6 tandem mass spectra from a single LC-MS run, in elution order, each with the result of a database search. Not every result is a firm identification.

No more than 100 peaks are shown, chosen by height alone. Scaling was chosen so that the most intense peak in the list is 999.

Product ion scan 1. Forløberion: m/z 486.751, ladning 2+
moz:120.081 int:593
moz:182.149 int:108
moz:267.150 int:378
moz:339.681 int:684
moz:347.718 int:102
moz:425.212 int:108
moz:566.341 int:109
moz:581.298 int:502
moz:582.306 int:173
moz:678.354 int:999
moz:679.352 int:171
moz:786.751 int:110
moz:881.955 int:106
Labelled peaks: 120.081 immonium F, 267.150 a2, 339.681 y6^2, 425.212 y3, 581.298 y5, 582.306 y5+i, 678.354 y6, 679.352 y6+i
Rank 1: FFPGVYSR
Confidence: 90%

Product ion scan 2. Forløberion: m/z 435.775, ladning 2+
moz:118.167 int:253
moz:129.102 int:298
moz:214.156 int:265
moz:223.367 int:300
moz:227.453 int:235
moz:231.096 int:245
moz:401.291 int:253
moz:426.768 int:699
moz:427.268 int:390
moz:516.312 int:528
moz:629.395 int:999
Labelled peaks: 214.156 a2, 401.291 y3, 426.768 p-H2O^2, 427.268 p-H2O^2+i, 516.312 y4, 629.395 y5
Rank 1: QIIDIIR
Confidence: 98%

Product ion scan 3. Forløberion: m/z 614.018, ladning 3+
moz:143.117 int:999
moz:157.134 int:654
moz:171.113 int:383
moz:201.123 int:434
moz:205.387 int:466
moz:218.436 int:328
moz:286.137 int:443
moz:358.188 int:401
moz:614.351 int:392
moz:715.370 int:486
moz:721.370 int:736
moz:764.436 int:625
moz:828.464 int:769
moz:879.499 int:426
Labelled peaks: 157.134 a2, 358.188 y6^2, 715.370 y6, 764.436 y13^2, 828.464 y7
Rank 1: AIQMLDLVKIPDAEKR
Confidence: 60%
Other candidates: something unlisted - 40%

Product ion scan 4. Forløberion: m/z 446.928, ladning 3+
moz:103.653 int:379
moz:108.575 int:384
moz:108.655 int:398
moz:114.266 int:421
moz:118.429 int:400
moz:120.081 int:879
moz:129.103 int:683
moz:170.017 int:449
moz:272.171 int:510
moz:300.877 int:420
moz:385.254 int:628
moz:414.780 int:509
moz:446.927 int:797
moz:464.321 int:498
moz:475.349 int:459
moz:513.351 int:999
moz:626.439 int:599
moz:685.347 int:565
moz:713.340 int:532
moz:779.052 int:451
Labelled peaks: 120.081 immonium F, 272.171 y2, 385.254 y3, 446.927 p^3, 513.351 y4, 626.439 y5, 685.347 a5, 713.340 b5
Rank 1: FRDFFLKLPR
Confidence: 90%

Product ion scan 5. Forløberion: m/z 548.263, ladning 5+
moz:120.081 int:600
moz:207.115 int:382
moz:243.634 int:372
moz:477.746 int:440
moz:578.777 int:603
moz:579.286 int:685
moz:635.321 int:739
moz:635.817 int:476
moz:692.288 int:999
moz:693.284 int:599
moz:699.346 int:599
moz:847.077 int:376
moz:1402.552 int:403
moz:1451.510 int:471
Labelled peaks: 120.081 immonium F, 477.746 y8^2, 578.777 y10^2, 635.321 y11^2, 635.817 y11^2+i, 692.288 b6, 699.346 y12^2
Rank 1: KEGFDDIAESFTQICVAEKAHENR
Confidence: 60%
Other candidates: something unlisted - 40%

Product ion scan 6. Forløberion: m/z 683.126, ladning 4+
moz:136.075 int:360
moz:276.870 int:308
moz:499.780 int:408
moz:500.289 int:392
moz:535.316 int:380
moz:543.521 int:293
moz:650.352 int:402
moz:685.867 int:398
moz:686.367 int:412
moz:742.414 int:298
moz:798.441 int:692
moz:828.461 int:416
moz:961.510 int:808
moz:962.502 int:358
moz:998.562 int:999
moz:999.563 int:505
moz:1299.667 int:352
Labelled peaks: 136.075 immonium Y, 499.780 y10^2, 500.289 b4, 650.352 y13^2, 685.867 y14^2, 686.367 y14^2+i, 742.414 y15^2, 798.441 b7, 828.461 y17^2, 961.510 b8, 998.562 y10, 999.563 y10+i, 1299.667 y13
Rank 1: IRETIANYLTAIAETAPEAVKAAANK
Confidence: 90%

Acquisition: Taxonomy: Eubacterium maltosivorans. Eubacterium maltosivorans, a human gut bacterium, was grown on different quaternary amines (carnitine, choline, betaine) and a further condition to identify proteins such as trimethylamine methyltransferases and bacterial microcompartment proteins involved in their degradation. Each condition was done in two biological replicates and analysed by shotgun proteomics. Cell pellets were sonicated, reduced (DTT), denatured (urea), alkylated (acrylamide), cleaned up by PAC on speedbeads, trypsin-digested overnight; peptides analysed by nanoLC-MS/MS on an Orbitrap Exploris 480. Cleavage enzyme: trypsin. Acquired on Orbitrap Exploris 480 with HCD.